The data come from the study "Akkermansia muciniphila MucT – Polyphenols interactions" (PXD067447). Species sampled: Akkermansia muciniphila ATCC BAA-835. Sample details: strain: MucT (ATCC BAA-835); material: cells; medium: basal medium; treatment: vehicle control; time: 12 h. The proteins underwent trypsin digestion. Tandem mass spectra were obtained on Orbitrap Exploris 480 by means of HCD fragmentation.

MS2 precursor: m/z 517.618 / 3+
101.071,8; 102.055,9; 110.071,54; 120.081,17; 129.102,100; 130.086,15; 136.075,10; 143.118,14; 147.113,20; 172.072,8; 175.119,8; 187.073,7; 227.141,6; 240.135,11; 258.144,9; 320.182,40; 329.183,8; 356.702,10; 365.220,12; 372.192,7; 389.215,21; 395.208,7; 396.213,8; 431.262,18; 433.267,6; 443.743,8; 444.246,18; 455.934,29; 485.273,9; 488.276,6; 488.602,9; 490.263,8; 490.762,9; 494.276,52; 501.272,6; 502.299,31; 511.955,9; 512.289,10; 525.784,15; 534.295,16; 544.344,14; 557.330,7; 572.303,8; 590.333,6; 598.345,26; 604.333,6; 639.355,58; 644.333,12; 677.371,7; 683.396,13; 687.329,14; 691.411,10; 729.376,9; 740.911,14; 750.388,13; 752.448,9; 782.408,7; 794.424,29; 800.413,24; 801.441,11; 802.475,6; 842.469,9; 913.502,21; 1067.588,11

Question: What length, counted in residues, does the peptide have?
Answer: 14 residues in total.

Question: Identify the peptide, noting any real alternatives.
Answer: {"KKDSQGICFIGQVK": 0.99}

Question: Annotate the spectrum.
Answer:
m/z 101.071: imm. Q
m/z 120.081: imm. F
m/z 129.102: b2++
m/z 130.086: y1-NH3
m/z 147.113: y1
m/z 431.262: y4
m/z 544.344: y5
m/z 644.333: b6
m/z 691.411: y6
m/z 794.424: y7

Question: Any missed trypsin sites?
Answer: After K1 and K2; 2 in total.

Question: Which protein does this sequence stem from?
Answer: tRNA-specific 2-thiouridylase MnmA (mnmA, B2UPK4), residues 188 to 201.